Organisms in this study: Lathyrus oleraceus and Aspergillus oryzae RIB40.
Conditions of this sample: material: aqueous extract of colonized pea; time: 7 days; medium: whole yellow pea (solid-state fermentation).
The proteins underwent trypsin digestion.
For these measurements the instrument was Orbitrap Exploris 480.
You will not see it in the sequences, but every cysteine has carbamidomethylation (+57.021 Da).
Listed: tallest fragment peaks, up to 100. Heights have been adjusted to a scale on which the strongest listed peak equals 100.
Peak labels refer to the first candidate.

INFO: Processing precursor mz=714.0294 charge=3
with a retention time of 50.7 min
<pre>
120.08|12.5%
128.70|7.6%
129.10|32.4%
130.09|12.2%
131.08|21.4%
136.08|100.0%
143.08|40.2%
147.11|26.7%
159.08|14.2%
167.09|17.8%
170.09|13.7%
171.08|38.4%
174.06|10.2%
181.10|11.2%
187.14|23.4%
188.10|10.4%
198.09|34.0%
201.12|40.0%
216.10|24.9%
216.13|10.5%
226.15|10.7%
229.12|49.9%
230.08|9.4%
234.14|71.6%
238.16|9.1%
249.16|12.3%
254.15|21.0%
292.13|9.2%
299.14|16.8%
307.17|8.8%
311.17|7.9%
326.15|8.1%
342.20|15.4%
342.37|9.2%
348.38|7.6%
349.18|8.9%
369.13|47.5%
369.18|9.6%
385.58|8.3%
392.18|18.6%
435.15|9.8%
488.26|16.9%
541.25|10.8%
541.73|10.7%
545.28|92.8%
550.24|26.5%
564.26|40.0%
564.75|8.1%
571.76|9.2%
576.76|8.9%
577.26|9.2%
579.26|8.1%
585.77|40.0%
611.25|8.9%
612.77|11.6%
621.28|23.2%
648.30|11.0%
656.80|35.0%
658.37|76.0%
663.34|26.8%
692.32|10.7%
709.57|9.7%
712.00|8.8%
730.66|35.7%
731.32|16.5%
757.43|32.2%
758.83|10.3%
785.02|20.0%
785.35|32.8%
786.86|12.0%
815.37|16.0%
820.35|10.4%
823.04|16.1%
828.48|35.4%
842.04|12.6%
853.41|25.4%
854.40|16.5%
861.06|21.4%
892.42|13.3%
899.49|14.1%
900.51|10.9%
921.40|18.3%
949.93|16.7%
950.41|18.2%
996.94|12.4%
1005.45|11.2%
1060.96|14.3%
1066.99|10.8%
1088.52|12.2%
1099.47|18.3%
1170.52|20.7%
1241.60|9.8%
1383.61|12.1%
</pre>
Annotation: 120.08 -> immonium F, 230.08 -> int. DGG, 488.26 -> y5, 541.73 -> b11-NH3 2+, 545.28 -> y6, 550.24 -> b11 2+, 576.76 -> b12-H2O 2+, 577.26 -> b12-NH3 2+, 585.77 -> b12 2+, 612.77 -> b13-NH3 2+, 621.28 -> b13 2+, 656.80 -> b14 2+, 658.37 -> y7, 692.32 -> b15 2+, 757.43 -> y8, 815.37 -> y18-NH3 2+, 828.48 -> y9, 899.49 -> y10, 1099.47 -> b11, 1170.52 -> b12, 1383.61 -> b15
Ranking: {"AIHATFDNDGGAAAAVLGGNAAR": "fairly confident"}
Calculated monoisotopic mass: 2139.0457 Da
Intensity explained: 28%
Cleavages seen: 8 of 22
Residues whose order the peaks leave open: A1-G11, G19-R23